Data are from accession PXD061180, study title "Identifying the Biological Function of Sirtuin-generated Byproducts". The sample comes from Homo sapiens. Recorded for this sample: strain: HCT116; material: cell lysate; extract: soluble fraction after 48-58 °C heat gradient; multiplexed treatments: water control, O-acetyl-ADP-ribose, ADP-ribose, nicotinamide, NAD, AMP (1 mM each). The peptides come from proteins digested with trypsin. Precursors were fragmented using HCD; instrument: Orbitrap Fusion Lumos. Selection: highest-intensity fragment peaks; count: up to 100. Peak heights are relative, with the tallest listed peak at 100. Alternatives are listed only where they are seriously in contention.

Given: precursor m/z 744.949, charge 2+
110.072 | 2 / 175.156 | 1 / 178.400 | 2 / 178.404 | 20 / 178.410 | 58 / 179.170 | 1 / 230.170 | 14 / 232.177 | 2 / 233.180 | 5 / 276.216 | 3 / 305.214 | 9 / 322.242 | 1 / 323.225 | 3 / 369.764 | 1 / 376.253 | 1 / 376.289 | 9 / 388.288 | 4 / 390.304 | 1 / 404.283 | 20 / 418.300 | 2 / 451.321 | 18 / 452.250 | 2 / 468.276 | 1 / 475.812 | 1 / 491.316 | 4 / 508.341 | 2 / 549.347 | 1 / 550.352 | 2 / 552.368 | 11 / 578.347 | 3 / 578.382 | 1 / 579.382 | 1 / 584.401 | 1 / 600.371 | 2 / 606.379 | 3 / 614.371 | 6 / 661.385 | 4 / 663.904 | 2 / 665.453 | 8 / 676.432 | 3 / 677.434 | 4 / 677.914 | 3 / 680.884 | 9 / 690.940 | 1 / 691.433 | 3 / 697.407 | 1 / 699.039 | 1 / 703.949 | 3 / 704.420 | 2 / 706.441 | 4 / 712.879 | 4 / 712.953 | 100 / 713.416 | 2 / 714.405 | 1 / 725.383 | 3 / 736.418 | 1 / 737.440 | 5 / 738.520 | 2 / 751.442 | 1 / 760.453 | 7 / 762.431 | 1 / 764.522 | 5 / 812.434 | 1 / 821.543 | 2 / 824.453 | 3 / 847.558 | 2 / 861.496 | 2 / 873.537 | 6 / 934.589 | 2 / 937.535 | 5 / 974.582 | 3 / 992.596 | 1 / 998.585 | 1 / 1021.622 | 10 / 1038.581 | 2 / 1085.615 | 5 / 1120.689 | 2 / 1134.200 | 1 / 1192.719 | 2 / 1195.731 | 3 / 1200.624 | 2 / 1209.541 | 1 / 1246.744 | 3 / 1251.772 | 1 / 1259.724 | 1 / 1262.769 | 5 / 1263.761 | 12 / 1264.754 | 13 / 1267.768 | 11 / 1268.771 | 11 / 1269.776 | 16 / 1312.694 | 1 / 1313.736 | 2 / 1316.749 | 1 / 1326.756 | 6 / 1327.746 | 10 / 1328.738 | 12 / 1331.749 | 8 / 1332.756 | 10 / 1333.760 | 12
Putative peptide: (+304.21)-VSSM(+15.99)VLTK(+304.21) [0.99]
PTMs: a TMTpro tag on the N-terminus, oxidation on M4 and a TMTpro tag on K8
Molecular formula: C53[13C]14H119N11[15N]4O19S
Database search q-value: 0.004
Species: Homo sapiens
Neutral mass: 1487.883 Da
Order taken from the database: none
Peak assignments: whole tag = 305.214 | a1 = 376.289 | b1 = 404.283 | y1 = 451.321 | b2 = 491.316 | a3 = 550.352 | y2 = 552.368 | b3 = 578.347 | b4-64 = 661.385 | y3 = 665.453 | parent-64^2 = 712.953 | b4 = 725.383 | b5-64 = 760.453 | y4 = 764.522 | b5 = 824.453 | y5-64 = 847.558 | b6-64 = 873.537 | y6-64 = 934.589 | b6 = 937.535 | b7-64 = 974.582 | y6 = 998.585 | y7-64 = 1021.622 | b7 = 1038.581 | y7 = 1085.615